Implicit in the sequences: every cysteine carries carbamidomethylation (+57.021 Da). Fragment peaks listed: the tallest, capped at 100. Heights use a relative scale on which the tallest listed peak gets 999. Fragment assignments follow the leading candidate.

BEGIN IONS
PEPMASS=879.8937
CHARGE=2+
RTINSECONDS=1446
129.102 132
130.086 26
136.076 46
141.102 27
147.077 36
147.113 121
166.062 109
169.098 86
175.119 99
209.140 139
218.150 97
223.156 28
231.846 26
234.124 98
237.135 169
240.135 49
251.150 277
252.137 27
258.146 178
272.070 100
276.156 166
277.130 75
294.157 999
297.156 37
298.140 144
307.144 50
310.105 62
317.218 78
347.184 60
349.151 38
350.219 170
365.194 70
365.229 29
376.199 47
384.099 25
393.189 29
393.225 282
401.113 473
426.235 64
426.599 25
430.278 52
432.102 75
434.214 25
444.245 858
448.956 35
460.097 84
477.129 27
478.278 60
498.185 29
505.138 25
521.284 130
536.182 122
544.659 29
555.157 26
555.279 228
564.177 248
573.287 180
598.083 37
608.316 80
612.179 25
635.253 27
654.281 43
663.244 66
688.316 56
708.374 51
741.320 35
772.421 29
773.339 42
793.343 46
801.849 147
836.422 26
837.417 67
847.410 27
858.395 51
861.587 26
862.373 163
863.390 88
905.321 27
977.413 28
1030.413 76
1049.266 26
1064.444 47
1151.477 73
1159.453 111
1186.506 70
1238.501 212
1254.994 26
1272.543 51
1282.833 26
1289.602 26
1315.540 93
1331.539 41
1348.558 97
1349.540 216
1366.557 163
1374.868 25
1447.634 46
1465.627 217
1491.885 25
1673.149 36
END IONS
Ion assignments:
147.11,y1 +K
276.16,y2 +E
444.25,y4 +PA
573.29,y5 +E
688.32,y6 +D
862.37,y8 +SS
977.41,y9 +D
1064.44,y10 +S
1151.48,y11 +S
1238.50,y12 +S
1366.56,y13 +Q
1465.63,y14 +V
801.85,y15++ +H
294.16,b2 +(carb)-IH
393.23,b3 +V
521.28,b4 +Q
608.32,b5 +S
1186.51,b11
1315.54,b12 +E
130.09,y1-NH3
258.15,y2-H2O
426.24,y4-H2O
555.28,y5-H2O
1348.56,y13-H2O
1349.54,y13-NH3
793.34,y15-NH3++
129.10,a1
365.23,a3
141.10,internal PA-CO
169.10,internal PA
209.14,internal HV-CO
237.14,internal HV
298.14,internal EPA
365.19,internal HVQ
Putative peptide: (carb)-IHVQSSSDSSDEPAEK
Conf.: very strong
Mods: carbamylation on the N-terminus; Theoretical neutral mass: 1757.7704 Da; Stretches of unproven order: P13-A14

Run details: The sample was prepared from Homo sapiens. Sample conditions: clinical group: histologically normal; time: adult; material: CD4+ T cells; extract: basic reversed-phase peptide fractionation; method: basic reversed-phase fractionation, LTQ Orbitrap Elite; fraction: 07. The enzyme used for digestion was trypsin. Ion dissociation was performed by HCD.